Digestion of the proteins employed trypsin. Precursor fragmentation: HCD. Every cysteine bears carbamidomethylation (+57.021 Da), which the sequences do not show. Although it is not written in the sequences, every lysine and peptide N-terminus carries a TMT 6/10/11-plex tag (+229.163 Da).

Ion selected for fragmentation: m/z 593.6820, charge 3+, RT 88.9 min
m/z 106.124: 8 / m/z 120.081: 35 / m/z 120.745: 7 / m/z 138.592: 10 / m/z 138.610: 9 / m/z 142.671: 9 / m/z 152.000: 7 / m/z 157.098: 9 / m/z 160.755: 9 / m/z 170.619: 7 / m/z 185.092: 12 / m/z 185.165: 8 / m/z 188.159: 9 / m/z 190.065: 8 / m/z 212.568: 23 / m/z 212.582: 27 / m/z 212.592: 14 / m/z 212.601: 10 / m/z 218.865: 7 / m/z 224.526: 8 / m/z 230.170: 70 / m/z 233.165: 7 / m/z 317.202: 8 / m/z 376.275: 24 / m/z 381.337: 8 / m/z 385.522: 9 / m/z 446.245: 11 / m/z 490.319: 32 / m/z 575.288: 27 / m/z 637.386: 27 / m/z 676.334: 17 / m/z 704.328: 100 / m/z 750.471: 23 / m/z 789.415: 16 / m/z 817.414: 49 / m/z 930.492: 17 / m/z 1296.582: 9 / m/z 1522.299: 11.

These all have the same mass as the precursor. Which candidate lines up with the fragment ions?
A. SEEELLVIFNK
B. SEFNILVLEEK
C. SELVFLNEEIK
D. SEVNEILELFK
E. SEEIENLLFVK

It's A: SEEELLVIFNK.

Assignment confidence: near certain, 99%
Fragment assignments:
704.328: b4+
230.170: intact tag
817.414: b5+
120.081: imm F
490.319: y2+
637.386: y3+
575.288: b3+
376.275: y1+
750.471: y4+
676.334: a4+
930.492: b6+
789.415: a5+
446.245: b2+
317.202: b1+